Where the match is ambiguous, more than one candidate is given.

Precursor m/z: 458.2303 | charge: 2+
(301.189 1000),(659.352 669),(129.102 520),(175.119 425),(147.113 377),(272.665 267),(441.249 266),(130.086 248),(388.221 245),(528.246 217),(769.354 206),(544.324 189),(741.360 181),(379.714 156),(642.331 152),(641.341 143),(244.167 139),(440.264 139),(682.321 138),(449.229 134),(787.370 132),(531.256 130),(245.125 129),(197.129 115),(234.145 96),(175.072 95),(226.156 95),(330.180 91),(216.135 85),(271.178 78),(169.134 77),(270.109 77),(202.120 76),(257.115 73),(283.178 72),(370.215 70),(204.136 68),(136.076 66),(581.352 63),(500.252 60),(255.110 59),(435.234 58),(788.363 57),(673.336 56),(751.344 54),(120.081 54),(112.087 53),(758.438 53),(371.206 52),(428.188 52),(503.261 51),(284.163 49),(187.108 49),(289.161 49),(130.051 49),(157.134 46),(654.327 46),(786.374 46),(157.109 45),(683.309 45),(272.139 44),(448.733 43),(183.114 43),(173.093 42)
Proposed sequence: (+27.99)-EVDRPGSK
Est. probability: 90%
Modified residues: formylation on the N-terminus | Monoisotopic mass: 914.4458 Da | Precursor mass error: +0.3 ppm | Backbone bonds with an ion: 6 of 7 | From protein: Large ribosomal subunit protein uL3 (RPL3, P39023) | Position in protein: 59-66 | Organism: Homo sapiens
Explained peaks: y6+ 659.352; y1-H2O+ 129.102; y1+ 147.113; y5++ 272.665; y1-NH3+ 130.086; y4+ 388.221; b4+ 528.246; b7+ 769.354; y5+ 544.324; a7+ 741.360; y7++ 379.714; y6-NH3+ 642.331; y6-H2O+ 641.341; b6+ 682.321; precursor-H2O++ 449.229; y2+ 234.145; y6++ 330.180; y2-H2O+ 216.135; b2+ 257.115; y4-H2O+ 370.215; a4+ 500.252; b7-H2O+ 751.344; imm R-NH3 112.087; internal-VDR 371.206; a1+ 130.051; a6+ 654.327; internal-DR 272.139

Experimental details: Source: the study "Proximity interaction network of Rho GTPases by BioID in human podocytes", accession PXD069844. Derived from Homo sapiens. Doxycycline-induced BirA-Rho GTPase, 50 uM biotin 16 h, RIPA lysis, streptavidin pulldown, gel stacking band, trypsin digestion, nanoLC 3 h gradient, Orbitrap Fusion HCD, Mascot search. Sample conditions: material: immortalized podocytes, streptavidin pulldown; treatment: BioID bait Cdc42; genotype: wild type. Digest: trypsin. Data were collected on Orbitrap Fusion.